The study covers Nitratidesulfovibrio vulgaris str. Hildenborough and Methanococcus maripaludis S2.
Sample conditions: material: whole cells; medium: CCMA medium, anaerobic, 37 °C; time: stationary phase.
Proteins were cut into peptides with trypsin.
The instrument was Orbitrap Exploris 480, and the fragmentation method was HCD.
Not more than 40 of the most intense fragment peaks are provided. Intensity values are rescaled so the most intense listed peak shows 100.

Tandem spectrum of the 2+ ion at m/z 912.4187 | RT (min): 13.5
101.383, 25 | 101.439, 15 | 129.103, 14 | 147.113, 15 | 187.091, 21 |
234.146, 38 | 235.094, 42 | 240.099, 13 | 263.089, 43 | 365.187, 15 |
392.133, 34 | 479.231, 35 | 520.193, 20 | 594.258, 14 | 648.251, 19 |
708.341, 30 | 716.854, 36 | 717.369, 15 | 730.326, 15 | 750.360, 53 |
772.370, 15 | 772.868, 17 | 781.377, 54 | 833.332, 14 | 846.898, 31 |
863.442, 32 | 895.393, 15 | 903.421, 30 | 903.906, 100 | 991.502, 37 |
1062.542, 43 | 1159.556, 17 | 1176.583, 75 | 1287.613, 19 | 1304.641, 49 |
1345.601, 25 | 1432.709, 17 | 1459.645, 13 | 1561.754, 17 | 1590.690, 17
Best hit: MMEQQNAQIRDNMSK, probability 0.99
Elemental formula: C71H122N24O26S3
Explained intensity: 91%
Protein match: Iron-sulfur cluster carrier protein (MMP0704, Q6LZC5)
Organism: Methanococcus maripaludis
Neutral mass: 1822.823 Da
Stretches of unproven order: none
Interpreted peaks:
- y1, 147.113
- y2, 234.146
- y3, 365.187
- y4, 479.231
- y5, 594.258
- y6, 750.360
- y7, 863.442
- y8, 991.502
- y9, 1062.542
- y10, 1176.583
- y11, 1304.641
- y12, 1432.709
- y12++, 716.854
- y13, 1561.754
- y13++, 781.377
- y14++, 846.898
- b2, 263.089
- b3, 392.133
- b4, 520.193
- b5, 648.251
- b7, 833.332
- b11, 1345.601
- b12, 1459.645
- b12++, 730.326
- b13, 1590.690
- y1-H2O, 129.103
- y10-NH3, 1159.556
- y11-NH3, 1287.613
- y12-NH3++, 708.341
- y13-H2O++, 772.370
- y13-NH3++, 772.868
- a2, 235.094
- precursor-H2O++, 903.421
- precursor-NH3++, 903.906